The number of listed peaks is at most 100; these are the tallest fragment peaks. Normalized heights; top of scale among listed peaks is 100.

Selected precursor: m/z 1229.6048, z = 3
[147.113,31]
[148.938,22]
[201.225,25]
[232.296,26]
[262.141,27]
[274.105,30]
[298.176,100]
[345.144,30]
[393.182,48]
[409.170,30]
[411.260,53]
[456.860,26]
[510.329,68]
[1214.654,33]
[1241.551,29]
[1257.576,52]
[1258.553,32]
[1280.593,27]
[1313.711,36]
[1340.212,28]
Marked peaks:
147.113  y1 +K
262.141  y2 +D
1257.576  y10
298.176  b3 +SPL
411.260  b4 +L
510.329  b5 +V
1214.654  b12
1313.711  b13 +V
274.105  internal-GDT
345.144  internal-TNE
First choice: SPLLVGLGDTFNVVASDAMAMLQVTNEYVELM[+15.9949]DK
Probability: 75%
Next best: SPLLVGLGDTFNVVASDAMAM[+15.9949]LQVTNEYVELMDK, probability 10%; SPLLVGLGDTFNVVASDAM[+15.9949]AMLQVTNEYVELMDK, probability 5%
Measured neutral mass: 3685.793 Da

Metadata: The sample was obtained from Bacillus subtilis subsp. subtilis str. 168. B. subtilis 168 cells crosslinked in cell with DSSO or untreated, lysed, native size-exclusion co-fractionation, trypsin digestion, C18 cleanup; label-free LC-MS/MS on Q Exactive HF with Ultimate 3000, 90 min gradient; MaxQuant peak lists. Digested with trypsin.